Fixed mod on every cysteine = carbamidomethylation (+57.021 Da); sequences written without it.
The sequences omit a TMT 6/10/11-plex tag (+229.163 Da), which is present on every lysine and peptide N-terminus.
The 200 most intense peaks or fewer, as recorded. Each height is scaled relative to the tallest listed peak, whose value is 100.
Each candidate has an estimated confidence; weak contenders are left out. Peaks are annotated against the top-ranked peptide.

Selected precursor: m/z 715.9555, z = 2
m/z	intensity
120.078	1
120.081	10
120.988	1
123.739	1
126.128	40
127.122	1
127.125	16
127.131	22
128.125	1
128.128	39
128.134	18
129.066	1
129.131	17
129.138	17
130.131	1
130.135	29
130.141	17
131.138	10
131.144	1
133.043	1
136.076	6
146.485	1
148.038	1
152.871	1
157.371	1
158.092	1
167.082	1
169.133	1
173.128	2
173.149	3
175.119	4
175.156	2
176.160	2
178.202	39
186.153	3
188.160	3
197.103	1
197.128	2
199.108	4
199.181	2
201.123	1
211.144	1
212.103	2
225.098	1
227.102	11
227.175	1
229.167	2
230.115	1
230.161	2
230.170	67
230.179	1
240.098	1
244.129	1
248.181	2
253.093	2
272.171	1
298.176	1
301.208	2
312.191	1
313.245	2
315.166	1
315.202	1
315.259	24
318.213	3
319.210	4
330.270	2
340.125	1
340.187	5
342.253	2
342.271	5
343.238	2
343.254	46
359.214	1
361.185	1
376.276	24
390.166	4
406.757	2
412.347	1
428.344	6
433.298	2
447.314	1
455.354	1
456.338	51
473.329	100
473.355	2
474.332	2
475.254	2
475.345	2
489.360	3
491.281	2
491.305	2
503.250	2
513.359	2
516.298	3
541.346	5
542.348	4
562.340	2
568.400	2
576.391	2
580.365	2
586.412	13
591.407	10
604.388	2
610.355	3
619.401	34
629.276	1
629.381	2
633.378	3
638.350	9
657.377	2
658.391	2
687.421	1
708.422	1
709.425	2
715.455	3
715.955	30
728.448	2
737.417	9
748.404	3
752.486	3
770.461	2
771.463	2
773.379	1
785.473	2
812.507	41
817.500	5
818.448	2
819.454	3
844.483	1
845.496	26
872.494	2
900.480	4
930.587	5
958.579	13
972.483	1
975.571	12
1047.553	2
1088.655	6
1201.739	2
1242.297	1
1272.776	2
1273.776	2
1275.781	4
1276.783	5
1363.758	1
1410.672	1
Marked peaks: 126.128 reporter, 127.122 reporter, 127.125 reporter, 127.131 reporter, 128.125 reporter, 128.128 reporter, 128.134 reporter, 129.131 reporter, 129.138 reporter, 130.131 reporter, 130.135 reporter, 130.141 reporter, 131.138 reporter, 131.144 reporter, 136.076 Imm-Y, 199.108 internal PE-28, 211.144 internal IP, 227.102 internal PE, 230.170 whole tag, 315.259 a1, 340.187 internal PEI, 343.254 b1, 376.276 y1, 390.166 internal YPE, 406.757 y5^2+, 428.344 a2, 456.338 b2, 473.329 y2, 474.332 y2 M+1, 503.250 internal LYPE, 568.400 y3-18, 586.412 y3, 591.407 a3, 619.401 b3, 715.955 precursor^2+, 812.507 y5, 817.500 a5, 845.496 b5, 930.587 a6, 958.579 b6, 975.571 y6, 1088.655 y7
Match: ILYPEIPK, very high, 99%
Chemical formula: C64[13C]8H117N11[15N]2O16
Monoisotopic mass: 1429.8950 Da
Precursor error: +1.0 ppm
Probable co-eluting peptide: GFGFVYFQSHDAADK/3 at m/z 716.37, with 491.281 b3, 491.305 y2, 562.340 y3, 633.378 y4, 638.350 b4, 737.417 b5, 748.404 y5, 900.480 b6, 1047.553 b7

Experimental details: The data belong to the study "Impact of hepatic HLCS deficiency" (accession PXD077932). The sample was prepared from Mus musculus. The sample: run type: fraction series; material: liver; genotype: Hlcs floxed; time: 24 h fasted; tmt mix: eGFP-injected control and iCre-injected Hlcs liver knockout; fraction: 11. The digesting enzyme was trypsin. Spectra were acquired by HCD fragmentation; the instrument was Orbitrap Fusion Lumos.